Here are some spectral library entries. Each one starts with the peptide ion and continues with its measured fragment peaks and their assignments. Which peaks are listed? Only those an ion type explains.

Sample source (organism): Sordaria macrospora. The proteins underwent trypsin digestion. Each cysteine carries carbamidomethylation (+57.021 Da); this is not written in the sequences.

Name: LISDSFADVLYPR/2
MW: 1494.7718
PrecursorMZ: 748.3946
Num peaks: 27
120.08 6 immonium F
136.08 2 immonium Y
175.12 4 y1
199.18 63 a2
201.12 2 IS internal
203.07 3 SD internal
227.18 16 b2
255.14 4 y2-NH3
272.09 3 SDS-H2O internal
272.17 17 y2
290.10 4 SDS internal
314.21 1 b3
316.15 1 ISD internal
403.18 1 ISDS internal
418.21 1 y3-NH3
435.23 14 y3
516.26 2 b5
548.32 9 y4
647.39 23 y5
762.42 18 y6
833.45 25 y7
980.52 18 y8
1067.55 25 y9
1182.58 14 y10
1251.60 5 y11-H2O
1269.61 100 y11
1382.69 4 y12
Confidence in the match: very high, 99%

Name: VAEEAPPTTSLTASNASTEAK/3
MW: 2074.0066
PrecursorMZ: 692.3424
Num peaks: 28
171.11 36 b2
201.09 18 AE internal
218.15 16 y2
259.09 8 EE internal
278.15 8 PPT-H2O internal
296.16 9 PPT internal
300.16 16 b3
312.12 8 AEE-H2O internal
330.13 21 AEE internal
397.21 9 PPTT internal
401.16 23 AEEA internal
429.20 10 b4
430.71 11 y9-H2O^2+
500.23 25 b5
535.27 21 y5
606.31 22 y6
720.35 25 y7
779.39 45 y16-H2O^2+
788.40 44 y16^2+
807.38 76 y8
878.42 68 y9
961.46 9 y10-H2O
965.45 15 b10-H2O
979.47 100 y10
983.47 13 b10
1092.55 13 y11
1179.58 10 y12
1478.74 8 y15
Confidence in the match: very high, 99%

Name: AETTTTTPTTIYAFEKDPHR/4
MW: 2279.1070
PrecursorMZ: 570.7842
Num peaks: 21
171.11 7 TP-CO internal
173.09 27 a2
175.12 12 y1
185.09 16 TT-H2O internal
187.14 7 TI-CO internal
199.11 6 TP internal
201.09 22 b2
203.10 12 TT internal
215.14 10 TI internal
385.17 6 b4-H2O
409.23 100 y3
524.26 11 y4
652.36 9 y5
781.40 15 y6
928.46 23 y7
999.50 28 y8
1162.57 44 y9
1275.63 13 y10
1376.70 15 y11
1477.74 14 y12
1574.79 31 y13
Confidence in the match: very high, 99%

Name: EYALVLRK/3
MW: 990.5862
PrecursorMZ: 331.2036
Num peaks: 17
72.08 11 immonium V
74.06 2 y1^2+
84.04 9 immonium E-H2O
84.08 7 immonium K-NH3
86.10 100 immonium L/I
129.10 3 y1-H2O
136.08 51 immonium Y
147.11 3 y1
157.13 22 AL-CO internal
185.13 9 AL internal
258.19 2 y4^2+
303.21 2 y2
314.73 3 y5^2+
350.25 2 y6^2+
416.30 21 y3
515.37 28 y4
628.45 5 y5
Confidence in the match: very high, 99%

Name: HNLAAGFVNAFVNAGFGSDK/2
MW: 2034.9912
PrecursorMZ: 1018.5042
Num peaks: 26
147.11 12 y1
228.13 13 NL internal
235.08 19 b2-NH3
252.11 100 b2
347.18 64 b3-H2O
365.19 40 b3
406.19 24 y4
436.23 38 b4
507.27 36 b5
553.26 15 y5
564.29 7 b6
610.28 48 y6
681.32 28 y7
711.36 15 b7
795.36 49 y8
810.42 25 b8
894.42 30 y9
995.50 9 b10
1041.49 32 y10
1112.53 11 y11
1226.57 64 y12
1325.63 19 y13
1326.63 21 y13 isotope
1529.71 22 y15
1600.76 16 y16
1671.80 8 y17
Confidence in the match: very high, 99%

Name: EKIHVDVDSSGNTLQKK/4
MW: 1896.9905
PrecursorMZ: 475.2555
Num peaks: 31
147.11 24 y1
175.07 18 SS internal
187.11 46 VD-CO internal
215.10 32 VD internal
240.13 41 b2-H2O
245.64 12 b4-H2O^2+
251.15 18 IH internal
275.21 29 y2
309.20 12 y5^2+
385.26 30 y3-H2O
386.24 32 y3-NH3
402.22 13 b7-H2O^2+
403.27 26 y3
490.28 65 b4-H2O
508.29 20 b4
516.35 42 y4
539.28 28 y10^2+
588.81 12 y11^2+
589.34 17 b5-H2O
617.40 44 y5
646.33 16 y12^2+
704.37 100 b6-H2O
731.44 12 y6
771.44 15 y7-NH3
788.46 24 y7
803.44 19 b7-H2O
875.49 39 y8
918.47 52 b8-H2O
962.52 38 y9
1005.49 22 b9-H2O
1077.55 16 y10
Confidence in the match: very high, 99%